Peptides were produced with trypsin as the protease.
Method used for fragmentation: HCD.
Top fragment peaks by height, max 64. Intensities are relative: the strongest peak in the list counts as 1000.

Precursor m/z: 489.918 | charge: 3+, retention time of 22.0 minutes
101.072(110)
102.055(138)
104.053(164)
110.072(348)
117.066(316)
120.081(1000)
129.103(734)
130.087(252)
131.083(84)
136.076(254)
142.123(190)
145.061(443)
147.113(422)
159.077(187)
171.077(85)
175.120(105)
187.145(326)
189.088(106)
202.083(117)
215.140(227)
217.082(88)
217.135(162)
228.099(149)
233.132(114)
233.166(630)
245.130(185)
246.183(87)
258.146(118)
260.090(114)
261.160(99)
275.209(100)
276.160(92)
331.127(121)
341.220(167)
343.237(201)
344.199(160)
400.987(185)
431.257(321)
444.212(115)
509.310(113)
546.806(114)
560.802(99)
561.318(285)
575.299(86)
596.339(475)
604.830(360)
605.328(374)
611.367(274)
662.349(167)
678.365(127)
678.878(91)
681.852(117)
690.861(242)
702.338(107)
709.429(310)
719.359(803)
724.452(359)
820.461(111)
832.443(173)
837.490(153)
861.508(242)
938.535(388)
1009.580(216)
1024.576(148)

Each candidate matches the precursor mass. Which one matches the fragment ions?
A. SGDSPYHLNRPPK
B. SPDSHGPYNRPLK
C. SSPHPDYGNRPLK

Answer A: SGDSPYHLNRPPK.

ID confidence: 99%
Peak annotations:
* 110.072 = imm(H)
* 117.066 = a2
* 129.103 = y1-H2O
* 130.087 = y1-NH3
* 136.076 = imm(Y)
* 145.061 = b2
* 147.113 = y1
* 260.090 = b3
* 341.220 = y3
* 431.257 = y7²⁺
* 561.318 = y9²⁺
* 604.830 = y10²⁺
* 605.328 = y10²⁺ isotope
* 611.367 = y5
* 662.349 = y11²⁺
* 681.852 = y12-H2O²⁺
* 690.861 = y12²⁺
* 724.452 = y6
* 861.508 = y7
* 1024.576 = y8